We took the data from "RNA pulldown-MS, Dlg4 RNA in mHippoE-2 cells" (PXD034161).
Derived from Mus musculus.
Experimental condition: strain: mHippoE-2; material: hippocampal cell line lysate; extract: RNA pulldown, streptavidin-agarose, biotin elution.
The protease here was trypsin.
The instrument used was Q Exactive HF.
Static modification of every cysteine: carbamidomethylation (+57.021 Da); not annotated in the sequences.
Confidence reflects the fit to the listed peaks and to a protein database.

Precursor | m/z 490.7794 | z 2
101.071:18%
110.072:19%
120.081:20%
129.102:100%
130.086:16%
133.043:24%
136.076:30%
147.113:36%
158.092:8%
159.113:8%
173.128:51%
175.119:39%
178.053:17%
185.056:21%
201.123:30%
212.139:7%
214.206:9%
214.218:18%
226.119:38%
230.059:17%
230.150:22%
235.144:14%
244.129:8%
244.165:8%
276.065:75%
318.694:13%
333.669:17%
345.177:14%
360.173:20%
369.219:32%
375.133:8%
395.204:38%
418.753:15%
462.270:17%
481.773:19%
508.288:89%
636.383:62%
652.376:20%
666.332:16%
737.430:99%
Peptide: GSVTKIYGR
Certainty: 99%
Modified residues: none
Monoisotopic mass: 979.5451 Da
Mass error: -0.8 ppm
Backbone bonds with an ion: 7 of 8
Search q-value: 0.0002
Protein: RNA 3'-terminal phosphate cyclase (RtcA, Q9D7H3)
Protein's organism: Mus musculus
Neutral mass: 979.544 Da
Stretches of unproven order: Y7-G8
Fragment annotation:
- 136.08: imm Y
- 158.09: y1-NH3
- 173.13: internal VT-CO
- 175.12: y1
- 201.12: internal VT
- 212.14: internal TK-H2O
- 226.12: b3-H2O
- 230.15: internal TK
- 244.13: b3
- 318.69: y5^2+
- 345.18: b4
- 369.22: y6^2+
- 395.20: y3
- 418.75: y7^2+
- 462.27: y8^2+
- 481.77: precursor-H2O^2+
- 508.29: y4
- 636.38: y5
- 737.43: y6